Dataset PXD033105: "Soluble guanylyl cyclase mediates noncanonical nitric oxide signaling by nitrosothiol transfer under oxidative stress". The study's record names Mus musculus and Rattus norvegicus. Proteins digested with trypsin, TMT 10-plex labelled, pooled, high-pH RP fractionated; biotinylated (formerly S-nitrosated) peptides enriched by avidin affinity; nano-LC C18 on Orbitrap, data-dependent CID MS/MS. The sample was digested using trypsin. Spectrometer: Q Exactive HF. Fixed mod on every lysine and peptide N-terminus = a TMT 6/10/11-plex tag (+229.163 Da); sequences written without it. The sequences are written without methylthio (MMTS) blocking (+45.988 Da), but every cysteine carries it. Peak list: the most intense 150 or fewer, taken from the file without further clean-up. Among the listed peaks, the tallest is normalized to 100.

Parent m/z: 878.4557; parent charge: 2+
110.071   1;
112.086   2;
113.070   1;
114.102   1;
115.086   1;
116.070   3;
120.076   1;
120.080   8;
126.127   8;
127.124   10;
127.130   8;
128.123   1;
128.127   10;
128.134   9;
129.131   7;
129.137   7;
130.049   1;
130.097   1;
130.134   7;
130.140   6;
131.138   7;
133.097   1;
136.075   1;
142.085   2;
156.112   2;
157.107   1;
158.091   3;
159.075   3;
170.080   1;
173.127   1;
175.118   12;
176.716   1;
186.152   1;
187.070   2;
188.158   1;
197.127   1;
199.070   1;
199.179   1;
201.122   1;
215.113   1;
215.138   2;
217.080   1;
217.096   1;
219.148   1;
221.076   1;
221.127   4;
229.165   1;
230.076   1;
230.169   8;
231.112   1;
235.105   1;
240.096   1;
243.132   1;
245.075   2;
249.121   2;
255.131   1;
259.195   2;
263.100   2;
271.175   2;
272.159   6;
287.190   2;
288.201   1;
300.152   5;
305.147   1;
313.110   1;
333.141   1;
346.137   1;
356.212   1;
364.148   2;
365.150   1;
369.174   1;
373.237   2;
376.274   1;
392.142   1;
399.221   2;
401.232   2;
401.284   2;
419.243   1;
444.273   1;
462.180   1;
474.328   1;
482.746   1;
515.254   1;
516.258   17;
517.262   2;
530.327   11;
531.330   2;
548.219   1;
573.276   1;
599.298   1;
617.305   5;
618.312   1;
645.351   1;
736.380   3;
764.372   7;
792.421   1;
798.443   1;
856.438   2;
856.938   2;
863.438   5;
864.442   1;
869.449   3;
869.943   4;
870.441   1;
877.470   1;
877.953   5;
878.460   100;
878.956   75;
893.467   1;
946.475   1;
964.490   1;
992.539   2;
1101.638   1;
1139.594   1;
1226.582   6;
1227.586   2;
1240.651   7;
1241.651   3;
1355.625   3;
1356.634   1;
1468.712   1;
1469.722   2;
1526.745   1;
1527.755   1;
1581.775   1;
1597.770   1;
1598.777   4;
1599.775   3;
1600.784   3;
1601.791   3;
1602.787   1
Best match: GNDTFVTFDEILR
Match confidence: very strong, 99%
Formula: C76[13C]4H123N18[15N]O25
Calculated mass: 1754.9042 Da
Precursor error: -4.2 ppm
Bonds covered: 12 of 12
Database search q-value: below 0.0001
Observed mass: 1754.897 Da
Residues whose order the peaks leave open: none
Ion assignments: 112.09: imm R-NH3; 120.08: imm F; 126.13: reporter; 127.12: reporter; 127.13: reporter; 128.12: reporter; 128.13: reporter; 128.13: reporter; 129.13: reporter; 129.14: reporter; 130.13: reporter; 130.14: reporter; 131.14: reporter; 157.11: y1-H2O+; 158.09: y1-NH3+; 173.13: int(VT-CO); 175.12: y1+; 199.07: int(DT-H2O); 201.12: int(VT); 215.14: int(EI-CO); 217.08: int(DT); 221.13: int(TF-CO); 230.08: int(ND); 230.17: tag ion; 231.11: int(TF-H2O); 235.11: int(FD-CO); 243.13: int(EI); 245.08: int(DE); 249.12: int(TF); 259.20: a1+; 263.10: int(FD); 271.18: y2-NH3+; 287.19: b1+; 288.20: y2+; 346.14: int(DTF-H2O); 364.15: int(DTF); 365.15: int(DTF) isotope; 373.24: a2+; 392.14: int(FDE); 401.23: b2+; 401.28: y3+; 516.26: b3+; 517.26: b3+ isotope; 530.33: y4+; 531.33: y4+ isotope; 599.30: b4-H2O+; 617.31: b4+; 618.31: b4+ isotope; 645.35: y5+; 736.38: a5+; 764.37: b5+; 792.42: y6+; 863.44: b6+; 864.44: b6+ isotope; 869.45: prec-H2O++; 869.94: prec-NH3++; 870.44: prec-NH3++ isotope; 878.46: prec++; 878.96: prec++ isotope; 893.47: y7+; 946.48: b7-H2O+; 964.49: b7+; 992.54: y8+; 1139.59: y9+; 1226.58: b9+; 1227.59: b9+ isotope; 1240.65: y10+; 1241.65: y10+ isotope; 1355.63: b10+; 1356.63: b10+ isotope; 1468.71: b11+; 1469.72: y12+